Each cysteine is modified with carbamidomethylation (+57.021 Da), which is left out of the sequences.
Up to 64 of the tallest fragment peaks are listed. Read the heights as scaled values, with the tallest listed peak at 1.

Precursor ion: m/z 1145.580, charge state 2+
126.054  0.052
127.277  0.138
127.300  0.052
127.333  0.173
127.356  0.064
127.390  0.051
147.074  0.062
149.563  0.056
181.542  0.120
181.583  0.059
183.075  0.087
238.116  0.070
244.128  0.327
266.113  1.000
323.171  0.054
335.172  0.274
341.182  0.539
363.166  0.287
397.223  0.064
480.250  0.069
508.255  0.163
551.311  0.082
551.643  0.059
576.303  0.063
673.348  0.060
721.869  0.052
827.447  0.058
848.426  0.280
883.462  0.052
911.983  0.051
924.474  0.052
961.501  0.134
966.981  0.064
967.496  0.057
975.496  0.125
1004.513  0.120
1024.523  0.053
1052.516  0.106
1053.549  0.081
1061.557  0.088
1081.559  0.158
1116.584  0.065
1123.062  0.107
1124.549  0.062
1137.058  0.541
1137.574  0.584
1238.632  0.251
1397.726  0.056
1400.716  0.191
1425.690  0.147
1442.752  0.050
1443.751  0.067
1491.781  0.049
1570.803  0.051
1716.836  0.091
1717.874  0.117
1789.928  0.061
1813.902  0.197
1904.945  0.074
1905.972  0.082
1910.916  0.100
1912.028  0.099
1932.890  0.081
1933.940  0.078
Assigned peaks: 147.074 y(1)+ +Q; 244.128 y(2)+ +P; 341.182 y(3)+ +P; 848.426 y(8)+; 1004.513 y(9)+ +R; 1238.632 y(11)+ +PH; 1061.557 y(20)++; 266.113 b(3)+ +(pyro)-QGP; 363.166 b(4)+ +P; 1052.516 b(11)+; 1442.752 b(14)+ +PHR; 721.869 b(14)++; 975.496 b(19)++; 323.171 y(3)-H2O+; 1124.549 y(10)-NH3+; 1491.781 y(14)-NH3+; 1716.836 y(16)-NH3+; 1813.902 y(17)-NH3+; 1081.559 y(21)-NH3++; 1425.690 b(14)-NH3+; 966.981 b(19)-NH3++; 238.116 a(3)+; 335.172 a(4)+; 1024.523 a(11)+; 1137.058 parent-NH3++; 1443.751 b(14)+ 13C
ID: (pyro)-QGPPPPPQGGRPHRPPQGQPPQ 0.90
Modified residues: cyclisation to pyroglutamate on the N-terminus | Explained intensity: 58% | Bonds covered: 9 of 21 | From protein: Basic salivary proline-rich protein 3 (PRB3, Q04118) | Residues: 330-351 | Organism: Homo sapiens | Observed mass: 2289.145 Da | Order taken from the database: Q1-G2, P5-R11, P12-H13, P15-Q19

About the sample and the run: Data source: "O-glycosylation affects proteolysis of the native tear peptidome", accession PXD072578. Sample origin: Homo sapiens. Sample details: material: tear fluid; extract: endogenous peptides (10 kDa filtrate). Take into account that no protease digestion was applied to these peptides. The fragmentation method was HCD, and the measurements were made on Orbitrap Eclipse.